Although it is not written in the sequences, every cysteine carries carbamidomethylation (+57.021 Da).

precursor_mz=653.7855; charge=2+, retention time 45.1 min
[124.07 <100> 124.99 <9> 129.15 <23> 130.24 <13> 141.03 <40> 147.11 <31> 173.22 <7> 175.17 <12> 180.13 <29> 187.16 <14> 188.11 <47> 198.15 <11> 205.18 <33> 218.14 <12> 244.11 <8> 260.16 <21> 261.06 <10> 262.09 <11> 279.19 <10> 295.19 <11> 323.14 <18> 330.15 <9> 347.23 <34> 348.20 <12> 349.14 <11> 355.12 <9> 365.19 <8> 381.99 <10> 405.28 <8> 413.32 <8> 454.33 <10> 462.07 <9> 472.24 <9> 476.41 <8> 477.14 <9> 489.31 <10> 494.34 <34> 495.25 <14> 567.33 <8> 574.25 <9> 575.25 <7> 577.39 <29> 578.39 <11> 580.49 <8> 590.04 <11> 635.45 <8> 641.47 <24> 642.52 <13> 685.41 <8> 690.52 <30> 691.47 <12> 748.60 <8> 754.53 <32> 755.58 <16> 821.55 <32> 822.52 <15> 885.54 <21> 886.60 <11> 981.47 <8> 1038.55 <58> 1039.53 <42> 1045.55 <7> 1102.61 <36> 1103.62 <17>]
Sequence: GM[Oxidation]GCMLM[Oxidation]FSLK, very high, 99%
PTMs: oxidation on M2 and oxidation on M7; Calculated monoisotopic mass: 1305.5590 Da; Order not fixed by the main ion series: G1-M2
Fragment ions: y1-H2O 129.15 | y1 147.11 | b2-H2O 187.16 | b2 205.18 | b3-H2O 244.11 | y2 260.16 | b3 262.09 | y3 347.23 | y4-H2O 476.41 | y4 494.34 | y4 M+1 495.25 | y5 641.47 | y5 M+1 642.52 | y6 754.53 | y6 M+1 755.58 | y7 885.54 | y7 M+1 886.60 | y8 1045.55 | y9 1102.61 | y9 M+1 1103.62

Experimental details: The digestion used trypsin. Which instrument and fragmentation? Orbitrap Fusion and HCD. Fragment m/z values are accurate only to about 0.5.